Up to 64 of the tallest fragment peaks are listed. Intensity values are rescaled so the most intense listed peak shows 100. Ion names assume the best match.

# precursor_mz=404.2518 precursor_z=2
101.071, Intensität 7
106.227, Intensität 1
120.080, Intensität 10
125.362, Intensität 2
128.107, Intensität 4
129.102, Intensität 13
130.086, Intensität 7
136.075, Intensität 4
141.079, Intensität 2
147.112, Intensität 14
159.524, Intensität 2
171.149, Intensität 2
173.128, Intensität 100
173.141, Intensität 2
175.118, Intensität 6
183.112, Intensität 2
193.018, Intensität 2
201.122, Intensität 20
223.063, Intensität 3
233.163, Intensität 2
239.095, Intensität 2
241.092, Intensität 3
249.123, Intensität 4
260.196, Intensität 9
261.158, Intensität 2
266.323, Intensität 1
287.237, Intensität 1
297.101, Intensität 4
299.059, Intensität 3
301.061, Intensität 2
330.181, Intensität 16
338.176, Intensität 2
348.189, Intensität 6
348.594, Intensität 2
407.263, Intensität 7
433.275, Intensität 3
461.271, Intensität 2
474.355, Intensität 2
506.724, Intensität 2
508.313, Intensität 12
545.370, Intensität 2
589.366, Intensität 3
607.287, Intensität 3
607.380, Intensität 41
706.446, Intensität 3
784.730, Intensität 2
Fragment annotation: y1 +K at 147.112 | y2 +L at 260.196 | y3 +F at 407.263 | y4 +T at 508.313 | y5 +V at 607.380 | y6 +V at 706.446 | b2 +TV at 201.122 | y1-H2O at 129.102 | y1-NH3 at 130.086 | y5-H2O at 589.366 | b2-H2O at 183.112 | a2 at 173.128 | int FL-CO at 233.163 | int TF at 249.123 | int FL at 261.158 | int VTF-H2O at 330.181 | int VTF at 348.189 | int VTFL at 461.271 | imm. F at 120.080
Ranking:
  TVVTFLK [very strong, 99%]
Chemical formula: C39H66N8O10
Monoisotopic mass: 806.4902 Da
Precursor error: -1.4 ppm
Matched intensity: 80%
Backbone bonds with an ion: 6 of 6
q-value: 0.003
Observed mass: 806.489 Da
Order not fixed by the main ion series: none

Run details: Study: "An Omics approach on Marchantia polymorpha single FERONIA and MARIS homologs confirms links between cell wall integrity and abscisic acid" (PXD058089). Sample source (organism): Marchantia polymorpha. The sample: run type: fraction series; material: thallus with rhizoids; pooled conditions: Tak-1, Tak-2, Mpfer-1, Mpmri-1; extract: strong cation exchange fractionation; fraction: SCX fraction 5. Digestion: trypsin. Tandem mass spectra were obtained on Q Exactive Plus by means of HCD fragmentation.